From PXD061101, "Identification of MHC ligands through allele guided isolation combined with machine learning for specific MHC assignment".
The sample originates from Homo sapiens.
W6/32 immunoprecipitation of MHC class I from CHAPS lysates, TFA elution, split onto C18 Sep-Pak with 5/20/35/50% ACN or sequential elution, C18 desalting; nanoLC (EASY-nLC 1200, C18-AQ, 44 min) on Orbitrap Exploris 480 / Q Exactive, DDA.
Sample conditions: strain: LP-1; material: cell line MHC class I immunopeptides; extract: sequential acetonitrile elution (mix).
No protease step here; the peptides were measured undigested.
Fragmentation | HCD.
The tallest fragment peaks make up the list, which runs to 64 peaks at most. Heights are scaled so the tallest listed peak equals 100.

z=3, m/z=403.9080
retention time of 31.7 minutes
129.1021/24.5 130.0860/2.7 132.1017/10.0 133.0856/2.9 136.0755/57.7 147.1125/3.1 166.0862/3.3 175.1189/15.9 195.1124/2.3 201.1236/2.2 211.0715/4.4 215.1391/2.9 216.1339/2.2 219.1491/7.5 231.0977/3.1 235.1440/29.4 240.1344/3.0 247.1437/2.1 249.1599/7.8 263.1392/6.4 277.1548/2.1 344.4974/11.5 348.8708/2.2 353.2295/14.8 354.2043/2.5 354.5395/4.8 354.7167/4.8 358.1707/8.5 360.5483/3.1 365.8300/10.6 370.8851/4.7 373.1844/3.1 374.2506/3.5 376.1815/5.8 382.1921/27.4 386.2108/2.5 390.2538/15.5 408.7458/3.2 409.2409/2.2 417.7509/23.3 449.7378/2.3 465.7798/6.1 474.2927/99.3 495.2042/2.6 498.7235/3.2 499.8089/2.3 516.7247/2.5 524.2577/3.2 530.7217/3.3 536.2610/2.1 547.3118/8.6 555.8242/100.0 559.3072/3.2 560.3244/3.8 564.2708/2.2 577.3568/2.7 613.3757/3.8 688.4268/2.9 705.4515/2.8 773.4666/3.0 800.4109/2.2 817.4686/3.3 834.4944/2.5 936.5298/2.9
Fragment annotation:
175.1189	y1
577.3568	y4
705.4515	y5
353.2295	y5^2
834.4944	y6
417.7509	y6^2
474.2927	y7^2
555.8242	y8^2
370.8851	y8^3
263.1392	b2
560.3244	y4-NH3
688.4268	y5-NH3
817.4686	y6-NH3
408.7458	y6-H2O^2
409.2409	y6-NH3^2
465.7798	y7-NH3^2
547.3118	y8-NH3^2
235.1440	a2
219.1491	internal FV-CO
247.1437	internal FV
249.1599	internal YI-CO
277.1548	internal YI
136.0755	Y immonium
Peptide matches:
- VYIEKFVRR (99%)
Modifications: none
Formula: C57H92N16O13
Calculated mass: 1208.7030 Da
Intensity explained: 66%
Bonds covered: 6 of 8
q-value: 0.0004
Taxon: Homo sapiens